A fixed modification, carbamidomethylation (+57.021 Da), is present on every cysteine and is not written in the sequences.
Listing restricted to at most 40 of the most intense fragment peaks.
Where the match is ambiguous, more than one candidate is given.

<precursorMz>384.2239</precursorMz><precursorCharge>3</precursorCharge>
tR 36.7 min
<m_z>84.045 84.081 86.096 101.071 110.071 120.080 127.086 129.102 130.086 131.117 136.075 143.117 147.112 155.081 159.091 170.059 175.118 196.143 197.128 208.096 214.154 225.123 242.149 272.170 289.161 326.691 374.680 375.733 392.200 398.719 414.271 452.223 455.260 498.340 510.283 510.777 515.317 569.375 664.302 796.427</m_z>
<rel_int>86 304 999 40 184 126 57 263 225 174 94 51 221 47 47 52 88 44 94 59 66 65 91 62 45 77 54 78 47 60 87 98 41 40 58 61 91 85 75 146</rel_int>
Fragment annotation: {"147.112": "y1", "414.271": "y4", "515.317": "y5", "326.691": "y6^2", "796.427": "y8", "398.719": "y8^2", "455.260": "y9^2", "242.149": "b2", "129.102": "y1-H2O", "130.086": "y1-NH3", "510.283": "y10-H2O^2", "510.777": "y10-NH3^2", "225.123": "b2-NH3", "214.154": "a2", "127.086": "internal-GP-CO", "155.081": "internal-GP", "84.045": "immonium Q-NH3", "84.081": "immonium K-NH3", "86.096": "immonium L/I", "101.071": "immonium Q", "110.071": "immonium H"}
Candidate: LQIGSHTGPIK
Conf.: high
Chemical formula: C51H87N15O15
Calculated monoisotopic mass: 1149.6506 Da
Mass error: -0.6 ppm
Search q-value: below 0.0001
Species: Mytilus edulis
Residues whose order the peaks leave open: L1-Q2, G4-S5, G8-I10

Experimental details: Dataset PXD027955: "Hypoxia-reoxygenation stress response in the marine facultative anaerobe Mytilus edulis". In terms of species, the sample is from Mytilus edulis. Sample conditions: material: digestive gland mitochondria; extract: phosphoprotein enrichment; treatment: hypoxia-reoxygenation (10 min anoxia, 15 min reoxygenation). The protease used was trypsin. The instrument used was Q Exactive.